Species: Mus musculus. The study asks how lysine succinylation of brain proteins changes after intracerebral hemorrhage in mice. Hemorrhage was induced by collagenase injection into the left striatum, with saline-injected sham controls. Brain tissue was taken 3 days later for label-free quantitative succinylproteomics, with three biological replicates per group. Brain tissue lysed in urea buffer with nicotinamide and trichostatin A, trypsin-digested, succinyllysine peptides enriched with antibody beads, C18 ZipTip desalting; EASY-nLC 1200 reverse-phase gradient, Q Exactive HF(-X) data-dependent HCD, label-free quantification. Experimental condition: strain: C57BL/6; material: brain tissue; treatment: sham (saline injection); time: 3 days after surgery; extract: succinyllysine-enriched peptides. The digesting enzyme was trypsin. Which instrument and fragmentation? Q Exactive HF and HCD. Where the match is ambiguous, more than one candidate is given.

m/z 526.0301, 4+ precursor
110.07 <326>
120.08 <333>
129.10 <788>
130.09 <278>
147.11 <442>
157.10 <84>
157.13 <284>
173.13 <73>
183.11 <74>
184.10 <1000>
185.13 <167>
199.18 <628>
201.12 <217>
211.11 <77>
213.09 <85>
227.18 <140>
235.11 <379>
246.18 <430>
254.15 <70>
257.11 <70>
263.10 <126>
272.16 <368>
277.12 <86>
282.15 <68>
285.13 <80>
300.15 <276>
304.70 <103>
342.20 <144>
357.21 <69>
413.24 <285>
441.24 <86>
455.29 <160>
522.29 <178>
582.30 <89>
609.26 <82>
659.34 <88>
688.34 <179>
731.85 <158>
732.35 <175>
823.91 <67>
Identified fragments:
y1 +K	147.11
y2 +V	246.18
y4 +FE	522.29
y5 +H	659.34
y9++	582.30
y11++ +PD	688.34
y12++ +S	731.85
y14++ +AI	823.91
b2 +LL	227.18
b3 +K(+100.02)	455.29
y1-H2O	129.10
y1-NH3	130.09
y3-H2O	357.21
a2	199.18
int(AI-CO)	157.13
int(IS-CO)	173.13
int(IS-H2O)	183.11
int(AI)	185.13
int(IS)	201.12
int(PD)	213.09
int(AIS-H2O)	254.15
int(AIS)	272.16
int(FE)	277.12
int(FH)	285.13
int(K(+100.02)A)	300.15
int(LK(+100.02))	342.20
int(LK(+100.02)A)	413.24
imm H	110.07
imm F	120.08
y12++ isotope	732.35
Best candidate: LLK(+100.02)AISPDKDNFHFEVK
Confidence in the match: 99%
Share of listed intensity explained: 76%
Bonds covered: 9 of 16
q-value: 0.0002
Taxon: Mus musculus
Order not fixed by the main ion series: A4-I5, P7-D8, K9-F12, F14-E15